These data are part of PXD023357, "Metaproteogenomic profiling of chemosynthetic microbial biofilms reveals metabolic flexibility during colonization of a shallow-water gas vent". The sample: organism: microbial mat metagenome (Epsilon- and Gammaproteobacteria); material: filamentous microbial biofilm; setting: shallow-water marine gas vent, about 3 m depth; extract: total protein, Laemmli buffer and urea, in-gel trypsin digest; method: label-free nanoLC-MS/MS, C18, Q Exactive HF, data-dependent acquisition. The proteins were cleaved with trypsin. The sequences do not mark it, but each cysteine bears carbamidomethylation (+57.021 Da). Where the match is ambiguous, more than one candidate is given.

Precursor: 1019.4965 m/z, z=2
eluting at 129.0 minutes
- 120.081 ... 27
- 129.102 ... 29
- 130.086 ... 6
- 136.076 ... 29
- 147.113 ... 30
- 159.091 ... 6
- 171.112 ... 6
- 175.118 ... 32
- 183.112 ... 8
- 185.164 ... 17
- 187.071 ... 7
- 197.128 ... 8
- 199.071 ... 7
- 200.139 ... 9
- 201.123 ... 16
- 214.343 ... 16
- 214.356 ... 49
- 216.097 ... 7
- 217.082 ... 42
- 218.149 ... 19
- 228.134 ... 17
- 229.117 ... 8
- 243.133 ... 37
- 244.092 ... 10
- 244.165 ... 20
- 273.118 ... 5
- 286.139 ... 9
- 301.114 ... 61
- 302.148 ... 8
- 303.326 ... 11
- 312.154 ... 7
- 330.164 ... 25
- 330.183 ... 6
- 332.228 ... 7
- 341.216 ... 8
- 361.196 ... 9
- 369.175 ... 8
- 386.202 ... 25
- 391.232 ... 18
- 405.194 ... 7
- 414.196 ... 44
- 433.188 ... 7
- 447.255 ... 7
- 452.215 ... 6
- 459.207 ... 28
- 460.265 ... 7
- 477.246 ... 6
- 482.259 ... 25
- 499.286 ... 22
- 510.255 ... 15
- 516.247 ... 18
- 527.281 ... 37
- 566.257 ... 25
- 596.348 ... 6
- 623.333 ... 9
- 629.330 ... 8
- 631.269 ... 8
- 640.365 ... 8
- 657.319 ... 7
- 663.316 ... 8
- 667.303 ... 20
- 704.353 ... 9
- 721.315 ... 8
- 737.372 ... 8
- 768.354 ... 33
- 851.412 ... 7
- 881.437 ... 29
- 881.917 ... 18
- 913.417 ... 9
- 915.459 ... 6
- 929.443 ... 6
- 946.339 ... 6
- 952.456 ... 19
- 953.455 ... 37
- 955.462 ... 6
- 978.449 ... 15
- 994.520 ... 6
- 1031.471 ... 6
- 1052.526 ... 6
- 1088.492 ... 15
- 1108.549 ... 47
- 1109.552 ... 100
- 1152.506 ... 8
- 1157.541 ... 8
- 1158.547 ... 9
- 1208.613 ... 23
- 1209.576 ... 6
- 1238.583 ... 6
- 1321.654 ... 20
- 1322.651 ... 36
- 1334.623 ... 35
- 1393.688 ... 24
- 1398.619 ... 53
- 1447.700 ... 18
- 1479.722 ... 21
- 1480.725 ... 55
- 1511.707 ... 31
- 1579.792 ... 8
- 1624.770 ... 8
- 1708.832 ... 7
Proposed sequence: GENILICEDIITTGGSAM[Oxidation]K (90%) or GENILICEDIITTGGSM[Oxidation]AK (5%)
Modifications: oxidation on M18
Molecular formula: C84H144N22O32S2
Monoisotopic mass: 2036.9758 Da
Mass error: +1.3 ppm
Bonds covered: 14 of 18
Peaks accounted for (best match): 147.113 = y1, 452.215 = y4, 566.257 = y6, 667.303 = y7, 768.354 = y8, 881.437 = y9, 994.520 = y10, 1109.552 = y11, 1238.583 = y12, 1398.619 = y13, 1511.707 = y14, 1624.770 = y15, 187.071 = b2, 301.114 = b3, 414.196 = b4, 527.281 = b5, 640.365 = b6, 929.443 = b8, 1157.541 = b10, 129.102 = y1-18, 130.086 = y1-17, 704.353 = y8-64, 1334.623 = y13-64, 1447.700 = y14-64, 510.255 = b5-17, 623.333 = b6-17, 273.118 = a3, 386.202 = a4, 499.286 = a5, 216.097 = internal-TGG, 341.216 = internal-NIL, 516.247 = internal-LICE, 1158.547 = b10 13C